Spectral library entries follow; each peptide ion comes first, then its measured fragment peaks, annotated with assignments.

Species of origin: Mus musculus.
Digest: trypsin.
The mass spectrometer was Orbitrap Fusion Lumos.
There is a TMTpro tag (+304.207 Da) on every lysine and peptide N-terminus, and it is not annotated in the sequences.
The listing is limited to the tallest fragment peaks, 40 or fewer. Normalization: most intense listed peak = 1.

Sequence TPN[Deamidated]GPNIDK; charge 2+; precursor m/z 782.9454
m=110.071 i=0.16; m=158.092 i=0.13; m=175.119 i=0.39
m=230.170 i=0.85; m=233.180 i=0.30; m=248.194 i=0.11
m=305.214 i=0.76 intact tag; m=362.236 i=0.31; m=364.252 i=0.15
m=378.267 i=0.31 a1; m=388.288 i=0.30; m=392.246 i=0.53
m=406.262 i=1.00 b1; m=432.257 i=0.70; m=451.320 i=0.88 y1
m=566.294 i=0.16; m=566.347 i=0.48 y2; m=617.356 i=0.13
m=618.342 i=0.60 b3; m=675.363 i=0.14 b4; m=679.430 i=0.17 y3
m=709.316 i=0.21; m=720.333 i=0.20; m=731.399 i=0.17
m=737.518 i=0.10; m=765.432 i=0.10; m=855.423 i=0.09
m=890.526 i=0.16 y5; m=927.569 i=0.17; m=947.547 i=0.79 y6
m=948.453 i=0.15; m=1016.437 i=0.10; m=1159.627 i=0.84 y8
m=1173.564 i=0.44; m=1391.678 i=0.09; m=1403.671 i=0.20
m=1403.846 i=0.17; m=1404.675 i=0.43; m=1404.836 i=0.35
m=1407.860 i=0.28
Chance of being right: 0.99